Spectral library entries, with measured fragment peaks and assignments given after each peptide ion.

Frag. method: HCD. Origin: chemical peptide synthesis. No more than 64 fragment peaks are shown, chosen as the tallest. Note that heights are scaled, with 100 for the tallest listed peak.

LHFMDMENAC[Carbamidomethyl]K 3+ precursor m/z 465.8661
102.055 15 imm E
104.053 16 imm M
120.080 3 imm F
129.102 5 y1-H2O+
130.050 3
130.085 3 y1-NH3+
133.043 3 imm C(cam)
147.113 10 y1+
207.112 3
226.081 3
227.133 3
234.123 3
246.615 8 y4++
251.153 13 b2+
261.090 4 internal ME
293.618 4
302.131 3 y5-H2O++
307.143 14 y2+
311.137 3 y5++
312.178 4
322.646 9 b5++
341.163 5
341.655 4
346.116 3 internal NAC[Carbamidomethyl]
350.167 14
365.164 4
365.660 3
367.651 3 y6-H2O++
371.743 3
374.167 10
376.658 5 y6++
378.180 29 y3+
379.168 4
388.166 5 b6++
398.218 12 b3+
414.689 3
428.686 4
443.863 3
444.188 4
452.686 4 b7++
475.195 13 y4-NH3+
492.223 100 y4+
529.258 5 b4+
545.293 3
552.262 5
555.779 4
583.631 14
586.228 5
603.253 21 y5-H2O+
604.244 16 y5-NH3+
621.264 49 y5+
626.273 4 b5-H2O+
632.234 5
644.285 88 b5+
647.816 7
648.320 8
669.316 12
699.323 3
747.330 4 a6+
752.309 6 y6+
773.328 3
775.325 49 b6+
777.321 4
904.369 9 b7+
Est. probability: 0.99

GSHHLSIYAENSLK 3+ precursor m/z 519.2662
136.076 30 imm Y
147.113 5 y1+
173.129 4 internal LS-CO
201.086 2 b4-H2O++
201.123 2 internal LS
207.113 3 internal YA-CO
235.107 4 internal YA
249.159 3 internal IY-CO
252.637 3
260.196 2 y2+
266.634 5 b5++
277.155 2 internal IY
296.154 4
301.145 8 b6-H2O++
310.150 34 b6++
331.179 9 y6++
343.690 14
347.227 3 y3+
352.695 45
357.687 31 b7-H2O++
366.692 56 b7++
391.184 2 a4+
404.198 2 y7-NH3++
412.710 65 y7++
419.177 6 b4+
425.221 3
434.227 31
439.219 7 b8-H2O++
448.224 71 b8++
461.272 12 y4+
469.252 9 y8++
474.737 4 b9-H2O++
483.743 33 b9++
504.264 3 a5+
507.263 2
507.595 3
512.770 2 y9++
513.263 37 prec-H2O+++
532.263 11 b5+
548.265 8 b10++
572.304 2 y5-H2O+
590.314 45 y5+
601.283 16 b6-H2O+
605.284 2 b11++
619.294 34 b6+
637.842 2 y11++
639.797 3 b12-H2O++
643.338 1 y6-H2O+
648.803 4 b12++
661.351 100 y6+
696.346 3
704.381 3 a7+
705.352 2
705.842 1
706.368 5 y12++
714.367 26 b7-H2O+
732.377 33 b7+
782.362 2
806.388 2
824.414 84 y7+
895.437 6 b8+
937.497 9 y8+
966.479 1 b9+
1024.536 3 y9+
Est. probability: 0.99

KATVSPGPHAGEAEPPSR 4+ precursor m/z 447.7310
129.102 2
130.050 6
175.119 1 y1+
201.087 3 internal EA
209.092 1
228.632 75 y4++
262.152 2 y2+
359.204 33 y3+
400.255 3 b4+
423.690 2
428.544 1
438.245 2 b9++
439.218 1
444.890 1 b14+++
456.256 72 y4+
469.278 1 b5-H2O+
473.761 2 b10++
487.287 3 b5+
502.270 2 b11++
552.788 2
557.781 2 b12-H2O++
566.791 36 b12++
585.297 1 y5+
588.313 5
593.304 7 b13-H2O++
602.309 100 b13++
642.309 2 y13-H2O++
651.313 2 y13++
652.834 5
657.826 8 b14-H2O++
666.830 70 b14++
717.330 1
846.369 2
933.413 2
Est. probability: 0.99